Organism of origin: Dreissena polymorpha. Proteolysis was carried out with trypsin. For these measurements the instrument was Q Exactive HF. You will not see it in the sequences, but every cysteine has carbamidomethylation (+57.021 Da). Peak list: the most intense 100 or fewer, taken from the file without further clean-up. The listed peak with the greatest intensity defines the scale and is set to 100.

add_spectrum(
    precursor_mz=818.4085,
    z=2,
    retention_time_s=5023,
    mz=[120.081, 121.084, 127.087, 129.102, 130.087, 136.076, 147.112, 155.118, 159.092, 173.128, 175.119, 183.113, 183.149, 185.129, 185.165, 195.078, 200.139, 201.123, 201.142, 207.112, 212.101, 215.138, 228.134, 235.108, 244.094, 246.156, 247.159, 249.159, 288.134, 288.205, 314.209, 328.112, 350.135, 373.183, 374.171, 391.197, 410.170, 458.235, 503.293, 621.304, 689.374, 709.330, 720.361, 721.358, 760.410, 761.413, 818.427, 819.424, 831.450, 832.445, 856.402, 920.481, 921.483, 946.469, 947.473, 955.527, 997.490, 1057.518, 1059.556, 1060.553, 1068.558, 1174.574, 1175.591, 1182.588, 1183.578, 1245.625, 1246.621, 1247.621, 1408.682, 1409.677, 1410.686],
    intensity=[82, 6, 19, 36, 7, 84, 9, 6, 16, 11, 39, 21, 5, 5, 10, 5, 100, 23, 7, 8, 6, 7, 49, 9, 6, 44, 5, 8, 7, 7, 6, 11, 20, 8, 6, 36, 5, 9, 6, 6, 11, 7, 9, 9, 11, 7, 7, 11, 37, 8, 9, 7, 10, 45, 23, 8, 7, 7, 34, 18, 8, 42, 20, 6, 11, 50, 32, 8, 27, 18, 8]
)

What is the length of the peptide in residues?
Its length is 14 residues.

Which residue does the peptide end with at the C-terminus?
Arginine [R].

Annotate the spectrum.
175.119 [y1 +R], 288.205 [y2 +L], 503.293 [y4 +QS], 689.374 [y5 +W], 760.410 [y6 +A], 831.450 [y7 +A], 946.469 [y8 +D], 1059.556 [y9 +I], 1174.574 [y10 +D], 1245.625 [y11 +A], 1408.682 [y12 +Y], 228.134 [b2 +NL], 391.197 [b3 +Y], 373.183 [b3-H2O], 374.171 [b3-NH3], 200.139 [a2], 173.128 [internal-SL-CO], 183.113 [internal-SL-H2O], 201.123 [internal-SL], 207.112 [internal-YA-CO], 235.108 [internal-YA], 350.135 [internal-YAD], 136.076 [immonium Y], 159.092 [immonium W], 201.142 [a2 M+1], 761.413 [y6 M+1], 947.473 [y8 M+1], 1060.553 [y9 M+1], 1246.621 [y11 M+1], 1247.621 [y11 M+2], 1409.677 [y12 M+1], 1410.686 [y12 M+2]

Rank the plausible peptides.
NLYADIDAAWQSLR (99%)

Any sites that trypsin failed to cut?
There are none.

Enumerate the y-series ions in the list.
y1, y2, y4, y5, y6, y7, y8, y9, y10, y11 and y12.